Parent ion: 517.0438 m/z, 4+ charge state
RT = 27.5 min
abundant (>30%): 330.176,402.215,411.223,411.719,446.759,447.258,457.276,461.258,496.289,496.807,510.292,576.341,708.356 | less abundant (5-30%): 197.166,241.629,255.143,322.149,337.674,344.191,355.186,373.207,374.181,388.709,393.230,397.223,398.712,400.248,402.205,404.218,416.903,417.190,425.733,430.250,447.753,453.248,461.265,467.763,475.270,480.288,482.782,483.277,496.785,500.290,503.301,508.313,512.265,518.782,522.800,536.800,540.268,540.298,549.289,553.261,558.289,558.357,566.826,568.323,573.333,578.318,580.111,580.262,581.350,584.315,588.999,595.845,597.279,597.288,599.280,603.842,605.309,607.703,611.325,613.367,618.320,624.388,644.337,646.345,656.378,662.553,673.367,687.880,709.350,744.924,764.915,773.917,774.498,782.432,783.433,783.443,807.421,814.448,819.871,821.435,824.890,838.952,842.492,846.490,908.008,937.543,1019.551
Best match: MREYKLVVLGSGGVGKSALT
Estimated confidence: confident, 99%
Also possible: none close
Theoretical neutral mass: 2064.1401 Da | Mass error: +2.9 ppm | Explained intensity: 22% | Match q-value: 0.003 | Precursor neutral mass: 2064.146 Da
Assigned peaks: 510.29 (b8++), 576.34 (y6), 708.36 (b5), 402.22 (b6-H2O++), 411.22 (b6++), 821.44 (b6), 417.19 (b3), 373.21 (y4-H2O), 908.01 (b18-H2O++), 1019.55 (b8), 397.22 (b10+++), 573.33 (y13++), 764.92 (b15-H2O++), 344.19 (internal GKSA), 580.26 (b4), 773.92 (b15++), 566.83 (b9++)

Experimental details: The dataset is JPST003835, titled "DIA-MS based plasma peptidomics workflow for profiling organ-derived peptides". Organism: Mus musculus. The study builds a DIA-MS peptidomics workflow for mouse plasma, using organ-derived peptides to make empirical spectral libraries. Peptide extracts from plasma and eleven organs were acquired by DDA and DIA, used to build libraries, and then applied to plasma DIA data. No protease was added before measurement. The instrument in this experiment was timsTOF HT.